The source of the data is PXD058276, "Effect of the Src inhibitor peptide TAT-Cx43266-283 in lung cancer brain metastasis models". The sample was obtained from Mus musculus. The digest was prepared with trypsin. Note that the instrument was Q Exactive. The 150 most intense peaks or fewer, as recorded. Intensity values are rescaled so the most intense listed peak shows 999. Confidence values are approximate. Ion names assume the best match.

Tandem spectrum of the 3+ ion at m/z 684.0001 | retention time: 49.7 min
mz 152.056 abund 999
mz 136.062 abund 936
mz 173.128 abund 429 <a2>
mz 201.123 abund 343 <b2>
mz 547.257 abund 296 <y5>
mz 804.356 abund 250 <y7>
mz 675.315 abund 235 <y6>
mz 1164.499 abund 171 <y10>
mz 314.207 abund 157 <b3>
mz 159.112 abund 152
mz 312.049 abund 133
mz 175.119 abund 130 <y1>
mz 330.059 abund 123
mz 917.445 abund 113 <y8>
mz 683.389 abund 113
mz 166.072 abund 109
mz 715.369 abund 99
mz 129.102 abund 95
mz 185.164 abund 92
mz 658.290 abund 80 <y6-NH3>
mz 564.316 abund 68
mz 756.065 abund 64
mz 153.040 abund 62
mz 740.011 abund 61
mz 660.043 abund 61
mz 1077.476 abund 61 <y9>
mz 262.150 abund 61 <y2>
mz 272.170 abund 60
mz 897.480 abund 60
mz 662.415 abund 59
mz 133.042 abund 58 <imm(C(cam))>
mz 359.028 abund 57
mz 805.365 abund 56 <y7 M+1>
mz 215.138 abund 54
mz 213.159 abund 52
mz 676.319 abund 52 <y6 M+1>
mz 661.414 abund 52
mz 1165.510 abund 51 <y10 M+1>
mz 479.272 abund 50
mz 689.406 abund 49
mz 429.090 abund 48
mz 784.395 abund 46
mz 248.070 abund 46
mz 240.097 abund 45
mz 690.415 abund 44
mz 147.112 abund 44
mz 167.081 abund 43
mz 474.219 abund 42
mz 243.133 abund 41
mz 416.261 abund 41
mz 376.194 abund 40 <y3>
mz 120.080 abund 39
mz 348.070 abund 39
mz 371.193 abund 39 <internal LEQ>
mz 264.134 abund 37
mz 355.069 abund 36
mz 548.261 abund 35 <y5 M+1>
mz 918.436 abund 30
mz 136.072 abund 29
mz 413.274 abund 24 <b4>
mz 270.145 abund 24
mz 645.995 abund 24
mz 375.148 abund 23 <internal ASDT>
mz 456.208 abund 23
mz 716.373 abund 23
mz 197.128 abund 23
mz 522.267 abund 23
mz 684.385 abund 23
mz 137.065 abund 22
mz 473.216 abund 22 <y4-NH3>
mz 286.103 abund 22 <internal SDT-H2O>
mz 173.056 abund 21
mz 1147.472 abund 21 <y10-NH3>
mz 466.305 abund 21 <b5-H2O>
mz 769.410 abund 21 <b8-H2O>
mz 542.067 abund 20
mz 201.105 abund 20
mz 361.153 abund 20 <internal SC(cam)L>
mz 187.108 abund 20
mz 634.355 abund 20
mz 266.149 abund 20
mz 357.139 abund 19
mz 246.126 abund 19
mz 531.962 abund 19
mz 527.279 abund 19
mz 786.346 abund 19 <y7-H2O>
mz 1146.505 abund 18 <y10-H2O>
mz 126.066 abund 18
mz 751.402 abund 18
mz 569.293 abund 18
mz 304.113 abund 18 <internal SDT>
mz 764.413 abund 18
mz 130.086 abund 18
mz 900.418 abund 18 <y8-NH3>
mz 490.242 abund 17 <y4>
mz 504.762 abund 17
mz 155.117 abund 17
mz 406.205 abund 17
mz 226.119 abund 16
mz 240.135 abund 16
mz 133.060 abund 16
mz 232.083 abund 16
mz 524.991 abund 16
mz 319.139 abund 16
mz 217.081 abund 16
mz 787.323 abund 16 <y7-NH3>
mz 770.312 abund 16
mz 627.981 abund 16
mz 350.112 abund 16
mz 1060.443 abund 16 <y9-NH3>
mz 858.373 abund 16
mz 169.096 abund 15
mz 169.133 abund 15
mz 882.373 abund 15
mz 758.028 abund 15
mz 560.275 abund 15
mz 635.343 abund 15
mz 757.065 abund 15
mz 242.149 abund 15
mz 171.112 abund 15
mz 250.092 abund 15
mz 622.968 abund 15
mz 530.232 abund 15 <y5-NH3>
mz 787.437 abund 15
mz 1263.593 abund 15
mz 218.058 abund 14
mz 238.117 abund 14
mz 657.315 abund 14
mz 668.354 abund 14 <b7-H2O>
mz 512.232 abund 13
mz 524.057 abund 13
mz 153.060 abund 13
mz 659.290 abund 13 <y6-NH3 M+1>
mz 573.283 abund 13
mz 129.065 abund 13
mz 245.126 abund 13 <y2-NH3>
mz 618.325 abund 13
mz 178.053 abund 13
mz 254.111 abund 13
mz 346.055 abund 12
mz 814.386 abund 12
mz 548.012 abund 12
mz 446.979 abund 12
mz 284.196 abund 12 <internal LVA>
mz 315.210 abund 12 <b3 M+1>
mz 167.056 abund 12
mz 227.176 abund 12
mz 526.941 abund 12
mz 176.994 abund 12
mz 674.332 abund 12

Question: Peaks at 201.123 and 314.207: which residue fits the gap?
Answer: Spacing 113.084 -> leucine or isoleucine (L/I), residue mass 113.084.

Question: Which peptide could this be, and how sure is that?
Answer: TVLVASDTVSC(cam)LEQGNNSR, confident

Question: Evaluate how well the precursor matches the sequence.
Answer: Theory gives m/z 684.0005; the error is then -0.6 ppm.

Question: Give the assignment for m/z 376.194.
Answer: At m/z 376.194: y3, corresponding to the last 3 residues (NSR), charge 1+.